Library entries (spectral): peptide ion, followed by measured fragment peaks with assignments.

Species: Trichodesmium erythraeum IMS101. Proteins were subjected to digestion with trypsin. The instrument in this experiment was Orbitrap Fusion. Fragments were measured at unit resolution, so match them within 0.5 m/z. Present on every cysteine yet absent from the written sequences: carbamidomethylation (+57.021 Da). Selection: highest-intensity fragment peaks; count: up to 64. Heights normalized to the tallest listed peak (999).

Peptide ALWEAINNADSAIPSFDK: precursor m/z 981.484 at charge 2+
135.93	34	?
157.02	38	a_2
159.05	171	imm(W)
185.00	69	b_2
199.09	36	?
262.04	76	y_2
272.05	59	?
299.02	35	?
300.10	52	?
314.08	69	?
316.04	107	?
371.13	77	b_3
385.14	45	?
387.12	126	?
388.10	33	?
409.10	84	y_3
429.04	37	?
442.12	36	?
447.12	138	?
465.00	38	?
472.20	44	a_4
478.19	36	y_4-H2O
496.11	72	y_4
500.14	95	b_4
501.24	37	b_4 iso1
526.21	51	?
527.14	41	?
538.24	44	?
539.11	60	?
543.18	47	a_5
560.15	33	?
568.05	43	?
571.22	92	b_5
574.31	41	?
575.25	59	y_5-H2O
578.09	42	?
593.16	999	y_5
593.63	69	?
594.21	212	?
651.20	42	?
669.21	41	?
686.27	52	?
687.27	75	?
706.28	75	y_6
711.39	40	?
727.97	58	?
748.36	39	?
749.15	34	?
757.02	33	?
777.22	45	y_7
780.96	75	?
809.08	34	?
840.21	34	?
864.35	63	y_8
883.39	35	?
895.36	35	b_8-NH3
979.31	38	y_9
1006.96	51	?
1050.38	71	y_10
1056.42	39	?
1072.18	40	?
1164.43	38	y_11
1165.45	43	?
1279.44	34	?
Assignment confidence: 0.99

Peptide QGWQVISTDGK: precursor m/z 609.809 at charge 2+
129.08	302	y_1-H2O
130.07	215	?
136.01	142	?
147.07	193	y_1
158.06	145	a_2
159.01	341	imm(W)
168.06	140	b_2-H2O
175.06	279	?
183.12	554	?
185.06	145	?
186.07	128	?
187.16	232	?
201.14	156	?
204.09	598	y_2
221.01	188	?
244.07	197	?
268.10	231	?
285.04	162	?
286.14	133	?
315.08	177	?
319.13	193	y_3
327.08	221	?
344.11	152	a_3
354.99	999	b_3-NH3
361.05	252	?
372.07	280	b_3
402.13	153	y_4-H2O
415.06	130	?
420.14	216	y_4
482.08	237	b_4-H2O
483.07	186	?
489.16	149	y_5-H2O
507.14	953	y_5
507.82	159	?
515.32	133	?
553.18	135	?
556.73	286	?
557.15	280	?
571.18	464	?
572.14	206	?
581.20	264	b_5-H2O
582.13	279	b_5-NH3
583.13	153	?
589.24	193	?
600.71	202	parent-H2O++
601.23	282	?
601.86	155	?
620.24	674	y_6
621.26	174	y_6 iso1
656.20	130	?
684.23	196	?
685.23	162	?
694.28	148	b_6-H2O
704.24	321	?
719.31	433	y_7
720.25	257	y_7 iso1
817.26	166	?
829.38	133	y_8-H2O
830.31	464	y_8-NH3
847.31	264	y_8
930.34	292	?
931.33	209	?
997.40	188	b_9-H2O
1041.45	177	?
Assignment confidence: 0.99

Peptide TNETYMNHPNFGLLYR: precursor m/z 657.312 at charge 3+
129.06	69	?
136.02	103	imm(Y)
171.03	74	?
175.02	100	y_1
198.99	114	b_2-NH3
216.06	192	b_2
224.10	61	?
234.99	55	?
237.01	49	?
244.02	58	?
252.07	93	?
264.98	60	?
327.98	79	b_3-NH3
338.11	70	y_2
345.04	50	b_3
383.07	85	?
393.99	44	?
411.05	82	y_10+++
429.07	46	b_4-NH3
490.18	46	y_8++
512.16	52	?
518.14	69	?
519.13	45	?
546.15	43	?
549.69	49	?
550.22	71	?
558.64	50	?
559.27	90	y_9++
564.30	58	y_4
588.40	47	?
598.69	87	?
616.20	52	?
621.24	239	y_5
648.27	44	?
664.17	47	?
681.71	59	?
682.12	50	?
754.76	75	?
755.23	52	?
762.76	67	?
763.26	140	y_12++
763.78	84	?
768.40	110	y_6
769.33	102	?
805.30	55	?
813.28	64	y_13++
813.82	71	?
860.80	45	?
865.33	61	y_7-NH3
869.32	55	?
869.81	50	?
878.25	47	?
878.86	55	?
882.38	90	y_7
883.40	100	?
979.44	999	y_8
980.44	789	y_8 iso1
981.40	192	?
1116.50	124	y_9
1117.46	103	y_9 iso1
1118.48	49	?
1214.47	43	?
1230.50	99	y_10
1231.51	66	y_10 iso1
Assignment confidence: 0.99